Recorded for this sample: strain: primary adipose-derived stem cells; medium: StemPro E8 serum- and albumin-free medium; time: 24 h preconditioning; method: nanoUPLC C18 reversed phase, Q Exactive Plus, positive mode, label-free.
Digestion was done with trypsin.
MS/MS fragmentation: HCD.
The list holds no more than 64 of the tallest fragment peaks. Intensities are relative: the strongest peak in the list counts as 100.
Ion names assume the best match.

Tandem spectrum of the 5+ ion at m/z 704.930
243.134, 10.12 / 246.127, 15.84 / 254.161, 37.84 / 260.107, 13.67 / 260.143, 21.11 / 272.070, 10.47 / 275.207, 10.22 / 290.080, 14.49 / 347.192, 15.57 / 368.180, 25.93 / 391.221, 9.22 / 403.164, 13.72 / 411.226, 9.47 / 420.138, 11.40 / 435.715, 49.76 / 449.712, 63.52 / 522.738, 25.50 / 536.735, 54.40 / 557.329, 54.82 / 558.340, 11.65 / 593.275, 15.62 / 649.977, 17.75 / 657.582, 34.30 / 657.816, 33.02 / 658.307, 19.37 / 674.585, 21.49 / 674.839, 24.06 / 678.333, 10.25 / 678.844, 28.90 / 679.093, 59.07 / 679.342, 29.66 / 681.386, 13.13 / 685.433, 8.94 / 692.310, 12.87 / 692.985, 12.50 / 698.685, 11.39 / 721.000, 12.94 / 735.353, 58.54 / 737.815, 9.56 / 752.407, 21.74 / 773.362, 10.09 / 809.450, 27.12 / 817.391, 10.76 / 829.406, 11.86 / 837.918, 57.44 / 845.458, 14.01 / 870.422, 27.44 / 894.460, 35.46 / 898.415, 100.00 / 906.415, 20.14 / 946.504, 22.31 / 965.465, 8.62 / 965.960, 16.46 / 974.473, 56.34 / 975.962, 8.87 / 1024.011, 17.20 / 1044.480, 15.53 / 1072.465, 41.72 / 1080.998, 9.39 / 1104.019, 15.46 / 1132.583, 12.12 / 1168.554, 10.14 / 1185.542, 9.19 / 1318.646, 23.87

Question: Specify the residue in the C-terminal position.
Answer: Lysine [K].

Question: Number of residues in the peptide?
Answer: 30 residues in total.

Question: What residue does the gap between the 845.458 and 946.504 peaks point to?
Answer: The residue mass of threonine (T) is 101.048, which matches the gap of 101.046.

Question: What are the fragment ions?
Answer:
mz,ion
837.918,y15^2+
974.473,y17^2+
557.329,y5
536.735,b9^2+
1072.465,b9
894.460,y16^2+
1318.646,y11
946.504,y8
1024.011,y18^2+
965.960,y17-NH3^2+
593.275,b10^2+
347.192,y3
1104.019,y19^2+
845.458,y7
403.164,LEC[+57.0215] internal
692.310,b18^3+
1132.583,y9
829.406,y15-NH3^2+
420.138,C[+57.0215]VC[+57.0215] internal
1168.554,y20^2+
737.815,b12^2+
411.226,PIAE internal
1185.542,b10
685.433,y6
965.465,y17-H2O^2+

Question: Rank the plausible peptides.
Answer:
#1 [+43.0058]-RPHETGGYMLEC[+57.0215]VC[+57.0215]LGNGKGEWTC[+57.0215]KPIAEK, probability 0.99

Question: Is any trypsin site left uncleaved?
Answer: Cleavage was missed after K19, for a total of 1.

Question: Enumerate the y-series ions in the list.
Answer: y3, y5, y6, y7, y8, y9, y11, y15, y16, y17, y18, y19 and y20.